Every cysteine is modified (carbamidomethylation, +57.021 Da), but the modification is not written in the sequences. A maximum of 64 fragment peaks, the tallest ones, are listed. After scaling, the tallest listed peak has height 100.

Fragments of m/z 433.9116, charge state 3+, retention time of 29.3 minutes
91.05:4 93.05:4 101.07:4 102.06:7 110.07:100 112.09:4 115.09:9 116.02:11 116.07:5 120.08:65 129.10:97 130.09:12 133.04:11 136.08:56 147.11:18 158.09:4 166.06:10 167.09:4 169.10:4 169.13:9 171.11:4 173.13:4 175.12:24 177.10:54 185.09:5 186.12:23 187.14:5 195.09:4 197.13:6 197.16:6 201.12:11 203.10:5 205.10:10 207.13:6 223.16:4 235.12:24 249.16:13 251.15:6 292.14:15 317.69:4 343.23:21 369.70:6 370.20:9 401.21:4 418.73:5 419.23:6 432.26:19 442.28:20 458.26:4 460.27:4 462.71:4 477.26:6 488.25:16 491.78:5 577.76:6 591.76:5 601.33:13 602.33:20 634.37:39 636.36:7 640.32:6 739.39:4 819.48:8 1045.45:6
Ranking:
1. GFIYGKPGHPVK, very strong, 99%
Formula: C63H94N16O14; Precursor error: -0.4 ppm; Share of listed intensity explained: 63%; Bond coverage: 6 of 11
What each peak is:
- Imm-H, 110.07
- y1-H2O+, 129.10
- Imm-F, 120.08
- Imm-Y, 136.08
- a2+, 177.10
- y6+, 634.37
- int HP, 235.12
- int GK, 186.12
- y3+, 343.23
- y1+, 147.11
- int PGH, 292.14
- y1-NH3+, 130.09
- b2+, 205.10
- int PV-CO, 169.13
- y8+, 819.48
- int PV, 197.13
- int HP-CO, 207.13
- y9++, 491.78
- int GH-CO, 167.09
- int GH, 195.09
- y6++, 317.69

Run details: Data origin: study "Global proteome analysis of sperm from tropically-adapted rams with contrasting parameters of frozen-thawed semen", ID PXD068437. The sample material stems from Ovis aries. Experimental condition: strain: hair sheep. The protein sample was treated with trypsin for digestion. Measured on Q Exactive Plus.